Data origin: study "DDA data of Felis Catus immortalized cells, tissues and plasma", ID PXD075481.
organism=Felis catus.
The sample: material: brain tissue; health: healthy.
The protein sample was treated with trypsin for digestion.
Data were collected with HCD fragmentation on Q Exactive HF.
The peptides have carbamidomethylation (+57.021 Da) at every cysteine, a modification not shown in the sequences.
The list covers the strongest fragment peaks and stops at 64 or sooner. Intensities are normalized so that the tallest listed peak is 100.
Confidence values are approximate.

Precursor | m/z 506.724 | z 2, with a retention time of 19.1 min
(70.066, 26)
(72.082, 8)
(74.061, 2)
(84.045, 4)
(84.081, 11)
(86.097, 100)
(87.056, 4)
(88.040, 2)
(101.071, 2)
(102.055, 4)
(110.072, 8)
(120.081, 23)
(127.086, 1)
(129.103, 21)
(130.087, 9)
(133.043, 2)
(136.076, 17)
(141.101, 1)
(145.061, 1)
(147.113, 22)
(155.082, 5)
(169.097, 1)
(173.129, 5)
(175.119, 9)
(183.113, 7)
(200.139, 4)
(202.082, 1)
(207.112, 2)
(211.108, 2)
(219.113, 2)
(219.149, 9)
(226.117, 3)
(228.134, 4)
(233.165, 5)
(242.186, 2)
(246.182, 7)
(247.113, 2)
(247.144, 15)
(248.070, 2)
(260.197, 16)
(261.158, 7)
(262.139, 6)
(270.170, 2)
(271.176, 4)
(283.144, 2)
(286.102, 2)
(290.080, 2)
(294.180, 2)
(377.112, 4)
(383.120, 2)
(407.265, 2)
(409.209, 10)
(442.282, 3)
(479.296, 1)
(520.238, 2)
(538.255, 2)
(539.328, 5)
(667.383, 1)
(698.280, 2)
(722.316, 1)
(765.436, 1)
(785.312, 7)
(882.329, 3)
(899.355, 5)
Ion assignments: 147.113 is y1 +K, 262.139 is y2 +D, 409.209 is y3 +F, 538.255 is y4 +E, 698.280 is y5 +C, 785.312 is y6 +S, 899.355 is y7 +N, 228.134 is b2 +IN, 129.103 is y1-H2O, 130.087 is y1-NH3, 520.238 is y4-H2O, 882.329 is y7-NH3, 211.108 is b2-NH3, 200.139 is a2, 202.082 is int. NS, 248.070 is int. SC, 290.080 is int. CE, 377.112 is int. SCE, 84.045 is imm E-H2O, 84.081 is imm K-NH3, 86.097 is imm L/I, 87.056 is imm N, 88.040 is imm D, 102.055 is imm E, 120.081 is imm F, 133.043 is imm C(cam)
Proposed peptide: INSCEFDK
Match confidence: 0.99
Close rivals: -
PTMs: only the fixed ones
Molecular formula: C42H65N11O16S
Theoretical neutral mass: 1011.4331 Da
Matched intensity: 57%
Bonds covered: 7 of 7
Taxon: Felis catus
Neutral mass: 1011.433 Da
Residues whose order the peaks leave open: none